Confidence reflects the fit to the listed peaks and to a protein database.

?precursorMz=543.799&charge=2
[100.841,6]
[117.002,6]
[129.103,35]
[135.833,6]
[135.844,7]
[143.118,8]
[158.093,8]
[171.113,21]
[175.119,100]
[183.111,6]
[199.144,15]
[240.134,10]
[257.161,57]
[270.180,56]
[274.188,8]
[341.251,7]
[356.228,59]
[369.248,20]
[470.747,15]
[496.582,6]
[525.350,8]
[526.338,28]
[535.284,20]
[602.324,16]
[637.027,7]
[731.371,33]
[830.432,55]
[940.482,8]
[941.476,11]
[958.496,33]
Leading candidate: KQVEEQIGR (prob. 0.99)
Modifications: none; Formula: C45H79N15O16; Explained intensity: 67%; Bonds covered: 5 of 8; Source protein: ATPase AAA-2 domain protein (Amuc_0059, B2ULB6); Residues: 60-68; Species: Akkermansia muciniphila; Stretches of unproven order: E5-G8
Peak identities: y_1 at 175.119 | y_5 at 602.324 | y_6 at 731.371 | y_7 at 830.432 | y_8 at 958.496 | b_2 at 257.161 | b_3 at 356.228 | y_1-NH3 at 158.093 | y_8-H2O at 940.482 | y_8-NH3 at 941.476 | y_8-H2O 2+ at 470.747 | b_2-NH3 at 240.134 | p-NH3 2+ at 535.284 | int IG-CO at 143.118 | int IG at 171.113

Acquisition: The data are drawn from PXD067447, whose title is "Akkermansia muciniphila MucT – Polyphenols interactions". The biological material was derived from Akkermansia muciniphila ATCC BAA-835. Sample conditions: strain: MucT (ATCC BAA-835); material: cells; medium: basal medium; treatment: vehicle control; time: 12 h. The protein sample was treated with trypsin for digestion. The spectra come from Orbitrap Exploris 480, and fragmentation was by HCD.